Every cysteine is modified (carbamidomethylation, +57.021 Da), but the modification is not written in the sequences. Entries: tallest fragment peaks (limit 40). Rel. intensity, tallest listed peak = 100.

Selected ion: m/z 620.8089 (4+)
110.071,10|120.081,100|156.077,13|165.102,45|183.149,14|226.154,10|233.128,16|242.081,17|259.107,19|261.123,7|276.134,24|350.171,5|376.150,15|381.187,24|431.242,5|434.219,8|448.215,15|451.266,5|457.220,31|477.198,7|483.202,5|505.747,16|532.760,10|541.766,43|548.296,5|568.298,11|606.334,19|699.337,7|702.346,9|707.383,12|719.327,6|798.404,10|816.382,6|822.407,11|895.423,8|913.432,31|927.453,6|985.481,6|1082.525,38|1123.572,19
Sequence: FQPPHVHMVDPIPYDTPKPAGH
Estimated confidence: probable
Next best: none close
Molecular formula: C115H166N30O30S
Explained intensity: 64%
Neutral mass: 2479.206 Da
Stretches of unproven order: F1-Q2, P3-I12, P17-K18, P19-G21
Identified fragments: 156.077 y1; 381.187 y4; 606.334 y6; 707.383 y7; 822.407 y8; 985.481 y9; 1082.525 y10; 541.766 y10++; 276.134 b2; 532.760 y10-H2O++; 259.107 b2-NH3; 226.154 internal-PK; 233.128 internal-PY-CO; 261.123 internal-PY; 376.150 internal-PYD; 431.242 internal-PPHV; 451.266 internal-PKPAG; 477.198 internal-PYDT; 483.202 internal-HMVD; 568.298 internal-PPHVH; 699.337 internal-PPHVHM; 702.346 internal-PYDTPK; 110.071 imm(H); 120.081 imm(F)

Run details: The material is from Homo sapiens. The spectra were recorded with HCD fragmentation.